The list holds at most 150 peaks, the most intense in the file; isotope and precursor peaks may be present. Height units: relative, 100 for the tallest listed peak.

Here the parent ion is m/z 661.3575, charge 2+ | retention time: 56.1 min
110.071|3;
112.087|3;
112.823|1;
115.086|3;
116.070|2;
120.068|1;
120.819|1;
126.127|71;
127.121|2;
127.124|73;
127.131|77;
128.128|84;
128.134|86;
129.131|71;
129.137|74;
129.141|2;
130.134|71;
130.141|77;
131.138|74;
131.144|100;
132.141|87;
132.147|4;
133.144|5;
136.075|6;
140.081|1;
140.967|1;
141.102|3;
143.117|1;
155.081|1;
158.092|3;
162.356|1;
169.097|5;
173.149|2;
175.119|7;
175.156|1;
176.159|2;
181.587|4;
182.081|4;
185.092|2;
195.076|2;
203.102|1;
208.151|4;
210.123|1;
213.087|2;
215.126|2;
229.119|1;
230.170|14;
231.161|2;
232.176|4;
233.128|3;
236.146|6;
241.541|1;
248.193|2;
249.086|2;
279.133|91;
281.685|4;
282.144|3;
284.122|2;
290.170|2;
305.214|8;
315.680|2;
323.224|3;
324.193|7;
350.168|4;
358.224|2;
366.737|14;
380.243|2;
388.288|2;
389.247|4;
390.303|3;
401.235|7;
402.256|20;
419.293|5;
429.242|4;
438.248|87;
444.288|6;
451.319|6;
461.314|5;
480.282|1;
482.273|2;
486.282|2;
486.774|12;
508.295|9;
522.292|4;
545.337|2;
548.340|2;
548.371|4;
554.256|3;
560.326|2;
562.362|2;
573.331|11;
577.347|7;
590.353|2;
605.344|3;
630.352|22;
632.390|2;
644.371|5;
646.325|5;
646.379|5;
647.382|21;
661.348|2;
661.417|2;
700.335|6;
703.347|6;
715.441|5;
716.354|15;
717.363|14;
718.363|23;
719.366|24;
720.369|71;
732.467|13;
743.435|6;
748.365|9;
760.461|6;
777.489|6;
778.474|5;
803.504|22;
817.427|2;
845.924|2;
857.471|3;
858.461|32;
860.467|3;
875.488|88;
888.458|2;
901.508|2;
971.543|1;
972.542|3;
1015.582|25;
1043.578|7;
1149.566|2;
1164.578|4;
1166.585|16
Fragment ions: 112.087 is imm. R-17 | 126.127 is reporter | 127.121 is reporter | 127.124 is reporter | 127.131 is reporter | 128.128 is reporter | 128.134 is reporter | 129.131 is reporter | 129.137 is reporter | 129.141 is reporter | 130.134 is reporter | 130.141 is reporter | 131.138 is reporter | 131.144 is reporter | 132.141 is reporter | 132.147 is reporter | 133.144 is reporter | 136.075 is imm. Y | 141.102 is PA-28 internal | 169.097 is PA internal | 182.081 is y1 | 185.092 is DP-28 internal | 213.087 is DP internal | 229.119 is ID internal | 279.133 is y2 | 284.122 is DPA internal | 305.214 is whole tag | 350.168 is y3 | 429.242 is b5-18^2 | 438.248 is b5^2 | 461.314 is b1 | 486.774 is b6^2 | 522.292 is b7^2 | 562.362 is a2 | 573.331 is b2-17 | 590.353 is b2 | 630.352 is b3-17 | 647.382 is b3 | 732.467 is a4 | 743.435 is b4-17 | 760.461 is b4 | 857.471 is b5-18 | 858.461 is b5-17 | 875.488 is b5 | 972.542 is b6 | 1015.582 is a7 | 1043.578 is b7
Peptide call: (tmtpro)-REGIDPAPY (99%)
Mods: a TMTpro tag on the N-terminus | Formula: C53[13C]7H93N13[15N]2O18 | Precursor error: +0.4 ppm | Intensity explained: 76% | Backbone bonds with an ion: 8 of 8 | Organism: Mus musculus | Neutral mass: 1320.700 Da | Cleavage: one end was not made by the enzyme

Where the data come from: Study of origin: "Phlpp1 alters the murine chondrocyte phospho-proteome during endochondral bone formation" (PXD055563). Organism of origin: Mus musculus. Experimental condition: material: chondrocytes; extract: total protein (unenriched); fraction: 01. Cleavage enzyme: trypsin. The instrument was Orbitrap Fusion Lumos.